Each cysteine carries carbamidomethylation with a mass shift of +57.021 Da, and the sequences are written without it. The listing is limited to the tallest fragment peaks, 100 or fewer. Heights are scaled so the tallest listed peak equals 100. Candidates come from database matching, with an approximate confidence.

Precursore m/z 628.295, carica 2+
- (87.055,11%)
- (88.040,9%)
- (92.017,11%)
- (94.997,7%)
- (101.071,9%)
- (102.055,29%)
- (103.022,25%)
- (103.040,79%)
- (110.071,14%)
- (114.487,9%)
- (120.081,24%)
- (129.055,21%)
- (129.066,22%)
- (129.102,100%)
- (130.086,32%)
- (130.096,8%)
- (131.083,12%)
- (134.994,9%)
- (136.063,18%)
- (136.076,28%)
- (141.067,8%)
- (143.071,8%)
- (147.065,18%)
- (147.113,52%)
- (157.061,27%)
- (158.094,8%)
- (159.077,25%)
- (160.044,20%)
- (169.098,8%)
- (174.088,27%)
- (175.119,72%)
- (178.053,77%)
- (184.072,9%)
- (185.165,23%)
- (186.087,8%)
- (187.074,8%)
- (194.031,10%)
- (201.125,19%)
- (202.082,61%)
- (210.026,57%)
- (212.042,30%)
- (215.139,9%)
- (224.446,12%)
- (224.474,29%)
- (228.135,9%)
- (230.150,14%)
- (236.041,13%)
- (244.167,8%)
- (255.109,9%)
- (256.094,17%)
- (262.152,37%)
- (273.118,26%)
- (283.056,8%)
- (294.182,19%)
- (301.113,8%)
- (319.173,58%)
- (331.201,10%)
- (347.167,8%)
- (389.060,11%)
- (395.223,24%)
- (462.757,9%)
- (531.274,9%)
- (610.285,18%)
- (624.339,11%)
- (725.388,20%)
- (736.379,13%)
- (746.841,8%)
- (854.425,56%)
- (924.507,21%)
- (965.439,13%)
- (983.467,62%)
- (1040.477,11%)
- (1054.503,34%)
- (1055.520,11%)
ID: NSAEETTQTFK, secure
Calculated mass: 1254.5728 Da | Bond coverage: 8 of 10 | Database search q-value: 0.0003 | Protein's organism: Saccharomyces cerevisiae | Neutral mass: 1254.575 Da | Stretches of unproven order: N1-S2, T7-Q8
Fragment matches: a1 87.06, immonium Q 101.07, immonium E 102.06, immonium F 120.08, y1-H2O 129.10, y1-NH3 130.09, y1 147.11, a2 174.09, b2-H2O 184.07, b2 202.08, b3-H2O 255.11, b3-NH3 256.09, b3 273.12, y2 294.18, y3 395.22, y5 624.34, y6 725.39, y7 854.43, y8 983.47, y9 1054.50

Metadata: Species listed for the study: Chlamydomonas reinhardtii and Saccharomyces cerevisiae. Sample details: material: cell lysate; medium: full medium with 2% glucose; extract: GFP-Trap co-immunoprecipitation, on-bead tryptic digest. Digestion of the proteins employed trypsin. The experiment used Q Exactive HF as its mass spectrometer. Fragment peaks have been charge-reduced to 1+ wherever their charge could be determined.